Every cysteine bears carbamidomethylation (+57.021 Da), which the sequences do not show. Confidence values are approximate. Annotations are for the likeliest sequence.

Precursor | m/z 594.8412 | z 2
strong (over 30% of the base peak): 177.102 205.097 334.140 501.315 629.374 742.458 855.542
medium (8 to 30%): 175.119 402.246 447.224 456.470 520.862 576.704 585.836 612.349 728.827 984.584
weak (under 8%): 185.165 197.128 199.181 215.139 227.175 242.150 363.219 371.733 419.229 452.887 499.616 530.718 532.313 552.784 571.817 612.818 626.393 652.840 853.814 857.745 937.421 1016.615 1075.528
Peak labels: 742.458 -> y6, 205.097 -> b2, 177.102 -> a2, 629.374 -> y5, 334.140 -> b3, 855.542 -> y7, 501.315 -> y4, 984.584 -> y8, 447.224 -> b4, 402.246 -> y3, 175.119 -> y1, 585.836 -> precursor-18(2+), 612.349 -> y5-17, 227.175 -> int IL, 242.150 -> int LQ, 199.181 -> int IL-28, 419.229 -> a4, 371.733 -> y6(2+), 363.219 -> y6-17(2+)
Suggested sequence: GFEILQVNLR - 99%
Bond coverage: 7 of 9 | Protein's organism: Toxoplasma gondii | Precursor neutral mass: 1187.668 Da

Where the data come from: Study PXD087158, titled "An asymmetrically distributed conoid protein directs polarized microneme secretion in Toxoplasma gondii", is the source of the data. Sample from Toxoplasma gondii ME49. Proximity-labelling proteomics in Toxoplasma gondii to map protein neighbourhoods of the inner conoid. CF5-TurboID samples were compared with cytosolic TurboID controls, and N- and C-terminal ICAT TurboID fusions were compared with matching controls, with two to three biological replicates each. Biotinylated proteins enriched on streptavidin magnetic beads, separated by SDS-PAGE, in-gel reduced, alkylated and trypsin-digested; peptides analysed by LC-MS/MS on Orbitrap Astral and Orbitrap Eclipse. Conditions of this sample: extract: streptavidin enrichment of biotinylated proteins, in-gel tryptic digest. Proteolysis was carried out with trypsin.